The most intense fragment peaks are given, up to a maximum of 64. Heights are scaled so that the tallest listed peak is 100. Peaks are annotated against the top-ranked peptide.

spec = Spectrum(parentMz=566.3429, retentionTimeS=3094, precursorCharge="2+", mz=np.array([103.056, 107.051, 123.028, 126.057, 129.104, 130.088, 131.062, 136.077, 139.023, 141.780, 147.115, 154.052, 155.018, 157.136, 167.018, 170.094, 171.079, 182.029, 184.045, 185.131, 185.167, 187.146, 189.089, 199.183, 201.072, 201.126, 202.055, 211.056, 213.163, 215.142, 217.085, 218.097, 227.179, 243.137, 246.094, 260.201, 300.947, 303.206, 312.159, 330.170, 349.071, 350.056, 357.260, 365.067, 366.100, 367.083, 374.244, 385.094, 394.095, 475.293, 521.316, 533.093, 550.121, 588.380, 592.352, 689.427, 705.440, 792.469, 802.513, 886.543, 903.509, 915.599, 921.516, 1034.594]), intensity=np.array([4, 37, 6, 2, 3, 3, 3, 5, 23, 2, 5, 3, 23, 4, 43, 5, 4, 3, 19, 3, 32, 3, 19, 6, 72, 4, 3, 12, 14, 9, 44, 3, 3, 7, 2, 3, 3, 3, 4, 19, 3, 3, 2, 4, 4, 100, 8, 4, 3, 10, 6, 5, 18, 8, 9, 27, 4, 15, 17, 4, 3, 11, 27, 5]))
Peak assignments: 147.115 -> y1 +K, 260.201 -> y2 +L, 374.244 -> y3 +N, 475.293 -> y4 +T, 588.380 -> y5 +I, 689.427 -> y6 +T, 802.513 -> y7 +L, 915.599 -> y8 +L, 217.085 -> b2 +SE, 330.170 -> b3 +L, 129.104 -> y1-18, 130.088 -> y1-17, 312.159 -> b3-18, 189.089 -> a2
Putative peptide: SELLTITNLK
Match confidence: confident, 99%
Formula: C50H90N12O17 | Theoretical neutral mass: 1130.6547 Da | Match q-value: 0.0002 | Neutral mass: 1130.671 Da | Residues the ladder does not order: S1-E2
Probably co-isolated: VLESLAFAGVK/2 at m/z 567.34, with 213.163 -> b2, 303.206 -> y3, 521.316 -> y5, 592.352 -> y6, 705.440 -> y7, 792.469 -> y8, 921.516 -> y9, 1034.594 -> y10

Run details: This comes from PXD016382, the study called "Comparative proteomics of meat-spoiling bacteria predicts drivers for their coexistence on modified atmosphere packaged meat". The digesting enzyme was trypsin. Measured on Q Exactive HF-X (HCD).